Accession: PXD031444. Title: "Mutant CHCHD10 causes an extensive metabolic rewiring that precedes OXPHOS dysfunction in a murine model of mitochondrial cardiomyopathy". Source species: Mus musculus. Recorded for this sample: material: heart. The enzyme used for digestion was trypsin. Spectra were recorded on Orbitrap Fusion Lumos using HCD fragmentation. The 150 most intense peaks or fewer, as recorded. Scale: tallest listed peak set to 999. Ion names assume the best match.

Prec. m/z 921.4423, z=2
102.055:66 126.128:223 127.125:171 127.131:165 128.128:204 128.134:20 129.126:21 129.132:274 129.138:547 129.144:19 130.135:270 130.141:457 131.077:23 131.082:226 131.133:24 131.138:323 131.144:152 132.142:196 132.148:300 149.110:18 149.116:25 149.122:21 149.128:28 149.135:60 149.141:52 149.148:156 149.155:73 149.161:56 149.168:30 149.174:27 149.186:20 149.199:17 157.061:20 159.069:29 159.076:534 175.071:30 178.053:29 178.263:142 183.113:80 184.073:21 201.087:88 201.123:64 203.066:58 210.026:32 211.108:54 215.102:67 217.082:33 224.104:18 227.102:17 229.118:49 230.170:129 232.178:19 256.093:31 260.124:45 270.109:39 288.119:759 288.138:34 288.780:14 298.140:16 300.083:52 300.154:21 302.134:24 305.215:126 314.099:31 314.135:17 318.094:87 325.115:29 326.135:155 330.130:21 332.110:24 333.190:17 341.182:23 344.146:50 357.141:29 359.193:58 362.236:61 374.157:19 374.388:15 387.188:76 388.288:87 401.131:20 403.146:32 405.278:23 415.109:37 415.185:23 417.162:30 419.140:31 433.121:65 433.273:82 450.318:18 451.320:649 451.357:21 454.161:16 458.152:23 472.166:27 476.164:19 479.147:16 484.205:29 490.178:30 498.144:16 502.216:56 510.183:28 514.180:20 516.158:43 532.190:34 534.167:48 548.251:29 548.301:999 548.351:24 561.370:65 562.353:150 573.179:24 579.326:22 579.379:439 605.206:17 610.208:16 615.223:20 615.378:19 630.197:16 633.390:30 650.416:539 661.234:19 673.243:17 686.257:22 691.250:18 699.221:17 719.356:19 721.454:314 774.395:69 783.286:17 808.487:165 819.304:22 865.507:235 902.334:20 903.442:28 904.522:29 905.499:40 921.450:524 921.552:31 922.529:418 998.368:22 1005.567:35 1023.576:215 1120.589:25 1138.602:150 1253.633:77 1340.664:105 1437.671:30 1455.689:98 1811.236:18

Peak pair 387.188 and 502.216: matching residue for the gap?
The spacing of 115.028 matches aspartate (D), whose residue mass is 115.027.

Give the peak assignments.
E immonium at 102.06, reporter ion at 126.13, reporter ion at 127.13, reporter ion at 127.13, reporter ion at 128.13, reporter ion at 128.13, reporter ion at 129.13, reporter ion at 129.13, reporter ion at 129.14, reporter ion at 129.14, reporter ion at 130.14, reporter ion at 130.14, reporter ion at 131.13, reporter ion at 131.14, reporter ion at 131.14, reporter ion at 132.14, reporter ion at 132.15, b2 at 159.08, int DS-CO at 175.07, int AE at 201.09, int EV-CO at 201.12, int DS at 203.07, int EV-H2O at 211.11, int VD at 215.10, int DT at 217.08, int EV at 229.12, a3 at 260.12, b3-H2O at 270.11, b3 at 288.12, int DSD-H2O at 300.08, int AEV at 300.15, int VDS at 302.13, intact tag at 305.22, int DDT-H2O at 314.10, int DSD at 318.09, int EVD-H2O at 326.14, int DDT at 332.11, int EVD at 344.15, a4 at 359.19, b4 at 387.19, int AEVD at 415.19, int VDSD at 417.16, int SDDT at 419.14, int DSDD at 433.12, y1 at 451.32, b5-H2O at 484.21, b5 at 502.22, y2-H2O at 561.37, y2-NH3 at 562.35, y2 at 579.38, y3-NH3 at 633.39, y3 at 650.42, b7-H2O at 686.26, y4 at 721.45, y5 at 808.49, b8 at 819.30, y6 at 865.51, b9-H2O at 902.33, y7-H2O at 904.52, y7-NH3 at 905.50, y8-H2O at 1005.57, y8 at 1023.58, y9-H2O at 1120.59, y9 at 1138.60, y10 at 1253.63, y11 at 1340.66, y12-H2O at 1437.67, y12 at 1455.69

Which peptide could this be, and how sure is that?
* SAEVDSDDTGGSAAQK[+304.2071] (prob. 0.99)

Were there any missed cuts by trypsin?
No missed sites.

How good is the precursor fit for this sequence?
The calculated m/z is 921.4378, so the error is +4.8 ppm.